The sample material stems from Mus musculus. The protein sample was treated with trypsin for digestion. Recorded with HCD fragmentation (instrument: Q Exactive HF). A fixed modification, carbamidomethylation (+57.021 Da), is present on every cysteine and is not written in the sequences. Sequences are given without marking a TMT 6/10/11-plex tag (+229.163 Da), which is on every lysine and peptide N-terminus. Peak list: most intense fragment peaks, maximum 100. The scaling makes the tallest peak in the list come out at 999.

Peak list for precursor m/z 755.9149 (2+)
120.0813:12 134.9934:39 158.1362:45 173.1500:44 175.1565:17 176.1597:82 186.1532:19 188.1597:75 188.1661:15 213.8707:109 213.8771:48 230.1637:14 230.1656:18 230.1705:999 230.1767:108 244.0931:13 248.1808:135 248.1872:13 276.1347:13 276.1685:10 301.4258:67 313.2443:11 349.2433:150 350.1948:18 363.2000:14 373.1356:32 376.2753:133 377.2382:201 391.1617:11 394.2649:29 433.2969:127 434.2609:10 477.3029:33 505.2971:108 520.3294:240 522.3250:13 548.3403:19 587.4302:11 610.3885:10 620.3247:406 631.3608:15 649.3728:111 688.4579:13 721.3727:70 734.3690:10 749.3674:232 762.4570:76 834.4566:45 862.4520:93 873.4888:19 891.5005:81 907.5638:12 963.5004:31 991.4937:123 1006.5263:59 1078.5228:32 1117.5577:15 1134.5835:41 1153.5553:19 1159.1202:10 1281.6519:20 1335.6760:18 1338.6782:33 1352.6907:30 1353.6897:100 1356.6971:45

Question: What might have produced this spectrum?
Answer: {"FQDELESGK": "very strong, 99%"}

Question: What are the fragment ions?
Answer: imm F = 120.0813, cleaved tag = 230.1705, internal QD = 244.0931, a1 = 349.2433, internal QDE = 373.1356, y1 = 376.2753, b1 = 377.2382, y2 = 433.2969, a2 = 477.3029, b2 = 505.2971, y3 = 520.3294, b3 = 620.3247, y4-H2O = 631.3608, y4 = 649.3728, a4 = 721.3727, b4 = 749.3674, y5 = 762.4570, a5 = 834.4566, b5 = 862.4520, y6-H2O = 873.4888, y6 = 891.5005, a6 = 963.5004, b6 = 991.4937, y7 = 1006.5263, b7 = 1078.5228, y8 = 1134.5835

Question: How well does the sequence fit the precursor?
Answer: The calculated m/z equals 755.9113; accordingly, the error equals +4.7 ppm.

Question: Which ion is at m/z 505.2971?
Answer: That peak, m/z 505.2971, is b2: the first 2 residues (FQ), charge 1+.

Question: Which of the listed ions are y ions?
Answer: y1, y2, y3, y4, y5, y6, y7 and y8.